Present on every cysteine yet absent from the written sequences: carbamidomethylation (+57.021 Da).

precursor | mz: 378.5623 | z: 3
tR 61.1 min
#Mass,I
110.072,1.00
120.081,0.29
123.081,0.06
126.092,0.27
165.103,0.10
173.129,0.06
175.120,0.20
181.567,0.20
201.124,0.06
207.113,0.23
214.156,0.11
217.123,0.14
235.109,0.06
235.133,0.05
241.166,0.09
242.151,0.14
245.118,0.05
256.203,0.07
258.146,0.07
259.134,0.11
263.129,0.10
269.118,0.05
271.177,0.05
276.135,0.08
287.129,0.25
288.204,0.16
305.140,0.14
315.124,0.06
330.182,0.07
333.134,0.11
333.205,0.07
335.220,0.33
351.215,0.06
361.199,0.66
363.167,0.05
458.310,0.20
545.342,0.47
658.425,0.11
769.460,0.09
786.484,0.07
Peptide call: ISFQLSK[Acetyl]IR
Probability correct: 0.99
Modifications: acetylation on K7
Calculated monoisotopic mass: 1132.6604 Da
Share of listed intensity explained: 33%
Cleavages seen: 7 of 8
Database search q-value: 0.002
Neutral mass: 1132.665 Da
Assignments: 545.342 = y4, 120.081 = F immonium, 126.092 = K(ac)-NH3 immonium, 458.310 = y3, 175.120 = y1, 288.204 = y2, 658.425 = y5, 769.460 = y6-NH3, 330.182 = b3-H2O, 786.484 = y6, 173.129 = a2, 201.124 = b2, 271.177 = y2-NH3, 363.167 = int SFQ

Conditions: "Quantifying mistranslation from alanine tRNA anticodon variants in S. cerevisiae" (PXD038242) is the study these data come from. The origin of the sample is Saccharomyces cerevisiae. Sample conditions: material: cells; medium: medium lacking leucine and uracil. Proteolysis was carried out with trypsin. MS instrument: Orbitrap Eclipse | fragmentation: HCD.